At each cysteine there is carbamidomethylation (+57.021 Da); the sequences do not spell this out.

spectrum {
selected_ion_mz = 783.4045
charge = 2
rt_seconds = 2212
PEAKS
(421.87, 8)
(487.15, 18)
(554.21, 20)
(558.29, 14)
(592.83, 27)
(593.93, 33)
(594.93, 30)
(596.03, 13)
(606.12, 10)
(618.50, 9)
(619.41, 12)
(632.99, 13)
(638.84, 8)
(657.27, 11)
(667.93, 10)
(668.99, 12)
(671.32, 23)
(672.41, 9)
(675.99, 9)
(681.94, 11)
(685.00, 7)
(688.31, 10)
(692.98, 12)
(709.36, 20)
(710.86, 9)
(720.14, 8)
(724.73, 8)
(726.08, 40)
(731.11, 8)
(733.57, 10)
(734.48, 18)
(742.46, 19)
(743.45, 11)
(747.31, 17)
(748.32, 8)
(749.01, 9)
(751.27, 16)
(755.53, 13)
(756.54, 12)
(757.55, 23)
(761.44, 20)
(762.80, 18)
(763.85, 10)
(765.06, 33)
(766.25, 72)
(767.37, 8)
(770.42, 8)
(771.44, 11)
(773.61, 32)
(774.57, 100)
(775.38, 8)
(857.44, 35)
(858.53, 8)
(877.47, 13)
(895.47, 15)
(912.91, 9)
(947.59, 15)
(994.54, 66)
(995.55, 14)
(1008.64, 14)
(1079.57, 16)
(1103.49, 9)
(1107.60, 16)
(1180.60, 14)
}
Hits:
#1 DNQTIHSVLATPNR, 99%
Molecular formula: C65H108N22O23 | Calculated monoisotopic mass: 1564.7958 Da | Explained intensity: 41% | Bonds covered: 10 of 13
Labelled peaks:
487.15: y4
558.29: y5
671.32: y6
770.42: y7
857.44: y8
994.54: y9
1107.60: y10
668.99: y12++
726.08: y13++
709.36: b6
895.47: b8
1008.64: b9
1079.57: b10
1180.60: b11
554.21: b5-H2O
877.47: b8-H2O
774.57: prec-H2O++
672.41: y6 iso1
858.53: y8 iso1
995.55: y9 iso1

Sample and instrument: enzyme=trypsin. Note that fragmentation was by CID. Low-resolution MS/MS; allow 0.5 m/z on fragment masses.